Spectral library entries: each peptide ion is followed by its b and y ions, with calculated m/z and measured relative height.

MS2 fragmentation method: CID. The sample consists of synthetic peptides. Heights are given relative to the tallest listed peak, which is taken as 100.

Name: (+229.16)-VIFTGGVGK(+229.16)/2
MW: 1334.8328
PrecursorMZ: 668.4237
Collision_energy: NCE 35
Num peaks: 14
329.239 66 b1
376.276 10 y1
433.297 44 y2
442.323 61 b2
532.366 11 y3
589.387 72 y4
646.409 78 y5
690.439 30 b4
747.460 74 b5
804.482 17 b6
894.525 99 y7
903.550 28 b7
960.572 8 b8
1007.609 100 y8

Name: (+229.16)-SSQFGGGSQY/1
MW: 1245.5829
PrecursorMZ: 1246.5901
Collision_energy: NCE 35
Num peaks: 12
404.234 6 b2
532.293 31 b3
568.236 2 y6
679.361 37 b4
715.305 5 y7
736.383 26 b5
793.404 25 b6
843.363 2 y8
850.426 36 b7
930.395 3 y9
937.458 45 b8
1065.516 100 b9

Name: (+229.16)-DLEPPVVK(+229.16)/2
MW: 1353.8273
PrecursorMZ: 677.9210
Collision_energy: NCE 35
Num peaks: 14
345.197 15 b1
376.276 13 y1
384.763 4 y5^2+
458.281 13 b2
475.344 10 y2
574.413 4 y3
587.324 86 b3
671.465 6 y4
684.377 2 b4
768.518 100 y5
880.498 6 b6
897.561 7 y6
979.566 6 b7
1010.645 6 y7

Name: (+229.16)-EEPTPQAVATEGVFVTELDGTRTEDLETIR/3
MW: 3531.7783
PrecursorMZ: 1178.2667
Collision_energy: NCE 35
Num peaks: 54
359.213 5 b1
373.706 1 y6^2+
389.251 6 y3
488.255 24 b2
488.751 5 y8^2+
518.293 2 y4
585.308 3 b3
617.325 2 y10^2+
631.377 58 y5
645.836 58 y11^2+
686.356 13 b4
703.350 3 y12^2+
746.404 10 y6
759.892 8 y13^2+
783.409 1 b5
824.413 3 y14^2+
875.447 6 y7
911.467 7 b6
924.471 2 y16^2+
976.495 10 y8
982.504 10 b7
998.005 3 y17^2+
1047.539 4 y18^2+
1076.050 11 y19^2+
1081.573 14 b8
1132.596 5 y9
1140.571 4 y20^2+
1152.610 10 b9
1191.095 3 y21^2+
1226.614 14 y22^2+
1253.657 3 b10
1276.148 5 y23^2+
1279.153 5 b22^2+
1290.665 14 y11
1311.667 9 y24^2+
1329.677 2 b23^2+
1375.696 2 y25^2+
1382.700 8 b11
1394.198 11 b24^2+
1405.692 3 y12
1424.222 28 y26^2+
1439.722 3 b12
1451.711 100 b25^2+
1474.746 6 y27^2+
1508.253 5 b26^2+
1518.776 1 y13
1523.272 82 y28^2+
1538.790 6 b13
1572.775 15 b27^2+
1587.794 10 y29^2+
1623.299 3 b28^2+
1679.841 13 b29^2+
1685.858 3 b14
1784.927 2 b15

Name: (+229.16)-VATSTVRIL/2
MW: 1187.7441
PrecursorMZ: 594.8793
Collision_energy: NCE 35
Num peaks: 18
245.186 2 y2
250.681 1 y4^2+
301.205 10 y5^2+
329.239 18 b1
344.721 2 y6^2+
400.276 13 b2
401.287 4 y3
472.790 100 b7^2+
500.355 6 y4
501.323 10 b3
529.332 21 b8^2+
588.355 5 b4
601.403 2 y5
688.435 9 y6
689.403 21 b5
788.472 10 b6
789.483 19 y7
860.520 44 y8

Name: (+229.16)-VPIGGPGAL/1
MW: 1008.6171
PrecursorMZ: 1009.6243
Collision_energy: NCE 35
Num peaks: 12
329.239 9 b1
357.213 9 y4
414.235 4 y5
426.291 3 b2
471.256 9 y6
539.375 12 b3
596.397 10 b4
653.418 22 b5
681.393 100 y8
750.471 2 b6
807.493 10 b7
878.530 37 b8

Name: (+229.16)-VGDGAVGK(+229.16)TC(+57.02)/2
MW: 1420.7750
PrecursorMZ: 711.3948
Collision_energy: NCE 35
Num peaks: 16
329.239 9 b1
386.260 5 b2
501.287 100 b3
558.308 10 b4
571.850 23 b8^2+
622.374 19 b9^2+
629.346 13 b5
637.354 5 y3
694.376 27 y4
728.414 9 b6
785.435 3 b7
793.444 11 y5
864.481 5 y6
921.503 100 y7
1036.529 4 y8
1093.551 20 y9

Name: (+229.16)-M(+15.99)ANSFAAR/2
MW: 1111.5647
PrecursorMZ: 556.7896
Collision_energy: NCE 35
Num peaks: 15
175.119 41 y1
246.156 5 y2
317.193 6 y3
333.172 1 y6^2+
377.206 29 b1
448.243 17 b2
464.262 18 y4
551.294 7 y5
562.286 4 b3
649.318 34 b4
665.337 27 y6
736.374 100 y7
796.386 36 b5
867.423 70 b6
938.460 87 b7

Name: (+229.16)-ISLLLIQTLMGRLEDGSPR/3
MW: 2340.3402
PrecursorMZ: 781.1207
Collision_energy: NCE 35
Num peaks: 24
272.172 1 y2
343.254 3 b1
416.225 37 y4
430.286 2 b2
531.252 5 y5
543.370 3 b3
656.454 8 b4
660.295 1 y6
730.370 1 y13^2+
769.539 9 b5
773.379 1 y7
784.992 2 b12^2+
841.534 2 b13^2+
843.454 3 y15^2+
882.623 5 b6
899.996 4 y16^2+
906.055 12 b14^2+
956.538 3 y17^2+
963.568 100 b15^2+
992.079 2 b16^2+
1000.054 15 y18^2+
1010.681 2 b7
1035.595 7 b17^2+
1084.122 3 b18^2+

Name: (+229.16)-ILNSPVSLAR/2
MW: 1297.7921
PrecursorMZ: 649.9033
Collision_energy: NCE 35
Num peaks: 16
246.156 2 y2
343.254 51 b1
359.240 2 y3
446.272 6 y4
456.338 30 b2
545.341 1 y5
570.381 29 b3
642.393 19 y6
657.413 27 b4
729.425 23 y7
843.468 49 y8
853.534 23 b6
940.567 19 b7
956.552 100 y9
1053.651 12 b8
1124.688 27 b9

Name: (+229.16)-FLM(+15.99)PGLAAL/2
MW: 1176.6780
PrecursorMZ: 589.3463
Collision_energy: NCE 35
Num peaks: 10
203.139 9 y2
274.176 13 y3
490.323 9 b2
541.334 74 y6
637.358 100 b3
688.370 9 y7
791.432 9 b5
904.516 52 b6
975.553 35 b7
1046.591 4 b8

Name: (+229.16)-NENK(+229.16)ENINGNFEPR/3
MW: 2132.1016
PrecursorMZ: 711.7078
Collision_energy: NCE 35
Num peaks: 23
272.172 23 y2
344.213 1 b1
473.256 6 b2
473.741 1 y8^2+
537.303 9 b5^2+
587.299 2 b3
594.325 10 b6^2+
595.283 7 y10^2+
650.867 9 b7^2+
719.347 1 y6
736.399 3 b9^2+
773.912 1 y11^2+
793.420 15 b10^2+
830.934 8 y12^2+
833.390 5 y7
866.955 16 b11^2+
895.455 3 y13^2+
931.476 100 b12^2+
944.557 2 b4
946.474 2 y8
980.002 6 b13^2+
1060.517 3 y9
1073.599 1 b5